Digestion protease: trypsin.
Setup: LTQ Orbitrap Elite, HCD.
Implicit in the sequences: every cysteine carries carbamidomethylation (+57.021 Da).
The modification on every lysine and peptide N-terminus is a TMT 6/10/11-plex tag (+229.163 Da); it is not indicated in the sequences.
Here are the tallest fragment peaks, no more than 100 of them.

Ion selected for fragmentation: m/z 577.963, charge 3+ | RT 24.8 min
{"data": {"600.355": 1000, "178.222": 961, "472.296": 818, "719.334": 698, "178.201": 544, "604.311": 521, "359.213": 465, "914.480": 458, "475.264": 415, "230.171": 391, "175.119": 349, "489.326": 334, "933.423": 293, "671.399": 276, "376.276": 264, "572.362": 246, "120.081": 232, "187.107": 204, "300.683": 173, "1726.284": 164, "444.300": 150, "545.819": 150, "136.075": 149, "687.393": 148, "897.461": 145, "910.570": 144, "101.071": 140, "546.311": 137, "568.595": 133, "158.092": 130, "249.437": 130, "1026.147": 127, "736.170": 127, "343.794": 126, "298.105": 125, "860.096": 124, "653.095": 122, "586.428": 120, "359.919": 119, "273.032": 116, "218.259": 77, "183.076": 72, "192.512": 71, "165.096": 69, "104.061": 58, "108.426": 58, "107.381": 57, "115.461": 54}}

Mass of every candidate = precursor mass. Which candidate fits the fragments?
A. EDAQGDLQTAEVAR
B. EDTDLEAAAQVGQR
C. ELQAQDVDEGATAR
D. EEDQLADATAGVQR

Answer: C

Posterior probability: 99%
Peaks accounted for: {"b3": 600.355, "b2": 472.296, "y7": 719.334, "y6": 604.311, "b1": 359.213, "b6": 914.480, "y5": 475.264, "whole tag": 230.171, "y1": 175.119, "y9": 933.423, "b4": 671.399, "a3": 572.362, "a2": 444.300, "b6-NH3": 897.461, "imm Q": 101.071, "y1-NH3": 158.092}